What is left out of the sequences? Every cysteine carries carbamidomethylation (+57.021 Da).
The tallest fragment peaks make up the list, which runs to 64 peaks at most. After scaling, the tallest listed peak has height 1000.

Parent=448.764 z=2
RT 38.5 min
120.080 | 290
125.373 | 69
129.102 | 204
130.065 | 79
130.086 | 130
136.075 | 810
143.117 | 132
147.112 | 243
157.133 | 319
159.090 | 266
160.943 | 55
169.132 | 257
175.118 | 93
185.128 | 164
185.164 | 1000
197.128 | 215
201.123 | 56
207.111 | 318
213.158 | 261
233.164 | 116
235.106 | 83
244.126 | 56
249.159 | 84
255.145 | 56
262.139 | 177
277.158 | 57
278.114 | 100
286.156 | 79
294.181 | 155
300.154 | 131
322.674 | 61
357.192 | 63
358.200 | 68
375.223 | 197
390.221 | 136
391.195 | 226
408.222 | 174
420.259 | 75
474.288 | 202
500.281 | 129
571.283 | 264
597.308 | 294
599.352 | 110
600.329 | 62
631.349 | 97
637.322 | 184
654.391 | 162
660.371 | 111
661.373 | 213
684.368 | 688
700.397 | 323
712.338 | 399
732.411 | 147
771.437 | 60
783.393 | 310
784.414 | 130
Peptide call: IVIYNFK (confidence 0.98)
Molecular formula: C45H69N9O10 | Theoretical neutral mass: 895.5167 Da | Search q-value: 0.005 | Protein: Similarity (CELE_Y110A7A.15, H2KZ41) | Species: Caenorhabditis elegans | Observed mass: 895.513 Da
Interpreted peaks:
* 147.112 = y1+
* 294.181 = y2+
* 408.222 = y3+
* 571.283 = y4+
* 684.368 = y5+
* 213.158 = b2+
* 129.102 = y1-H2O+
* 130.086 = y1-NH3+
* 391.195 = y3-NH3+
* 732.411 = b6-H2O+
* 185.164 = a2+
* 278.114 = YN internal
* 120.080 = F immonium
* 136.075 = Y immonium

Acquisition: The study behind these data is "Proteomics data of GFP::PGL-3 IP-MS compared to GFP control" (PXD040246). This sample is of Caenorhabditis elegans origin. Sample details: material: embryos; treatment: heat stress (26 °C); extract: GFP-Trap immunoprecipitation. Proteins were digested with trypsin. Fragmentation by HCD; spectra measured on Orbitrap Exploris 480.